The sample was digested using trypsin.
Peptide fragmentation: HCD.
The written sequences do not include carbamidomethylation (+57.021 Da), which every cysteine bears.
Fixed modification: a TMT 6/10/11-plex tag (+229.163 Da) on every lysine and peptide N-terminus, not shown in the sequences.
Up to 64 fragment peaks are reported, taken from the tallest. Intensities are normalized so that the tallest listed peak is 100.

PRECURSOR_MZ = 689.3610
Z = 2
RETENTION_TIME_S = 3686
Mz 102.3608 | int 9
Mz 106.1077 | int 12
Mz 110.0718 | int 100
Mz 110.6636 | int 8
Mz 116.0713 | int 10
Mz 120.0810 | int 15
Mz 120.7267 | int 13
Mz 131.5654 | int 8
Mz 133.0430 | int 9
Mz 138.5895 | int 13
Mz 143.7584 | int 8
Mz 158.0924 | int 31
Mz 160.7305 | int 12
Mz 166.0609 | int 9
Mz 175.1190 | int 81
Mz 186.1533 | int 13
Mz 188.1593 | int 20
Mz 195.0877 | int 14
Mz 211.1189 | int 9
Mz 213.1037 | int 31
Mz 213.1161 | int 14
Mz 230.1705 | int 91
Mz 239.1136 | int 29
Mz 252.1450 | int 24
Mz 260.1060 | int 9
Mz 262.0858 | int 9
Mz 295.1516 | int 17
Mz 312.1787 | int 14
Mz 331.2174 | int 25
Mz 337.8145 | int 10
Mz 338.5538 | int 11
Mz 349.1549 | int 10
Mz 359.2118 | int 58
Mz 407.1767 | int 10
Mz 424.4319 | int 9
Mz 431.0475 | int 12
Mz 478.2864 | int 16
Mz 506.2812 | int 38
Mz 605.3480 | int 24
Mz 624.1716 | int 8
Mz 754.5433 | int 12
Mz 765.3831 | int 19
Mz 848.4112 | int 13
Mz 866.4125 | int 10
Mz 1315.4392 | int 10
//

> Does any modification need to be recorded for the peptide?
None.

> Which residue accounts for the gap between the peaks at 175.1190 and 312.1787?
The distance between the peaks is 137.0597, which fits the residue mass of histidine (H), 137.0589.

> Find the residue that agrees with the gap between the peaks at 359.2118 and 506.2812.
It works out to 147.0694, which fits phenylalanine (F) (residue mass 147.0684).

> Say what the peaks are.
175.1190 = y1 +R | 312.1787 = y2 +H | 359.2118 = b1 +E | 506.2812 = b2 +F | 605.3480 = b3 +V | 765.3831 = b4 +C | 158.0924 = y1-NH3 | 295.1516 = y2-NH3 | 848.4112 = b5-H2O | 331.2174 = a1 | 478.2864 = a2 | 211.1189 = int(TH-CO) | 239.1136 = int(TH) | 260.1060 = int(VC) | 262.0858 = int(CT) | 407.1767 = int(FVC) | 110.0718 = immonium H | 120.0810 = immonium F | 133.0430 = immonium C(cam) | 230.1705 = whole tag

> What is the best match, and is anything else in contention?
EFVCTVTHR
Assignment confidence: 0.99

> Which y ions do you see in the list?
y1 and y2.

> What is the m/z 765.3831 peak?
Ion b4 is the peak at m/z 765.3831: the first 4 residues (EFVC), charge 1+.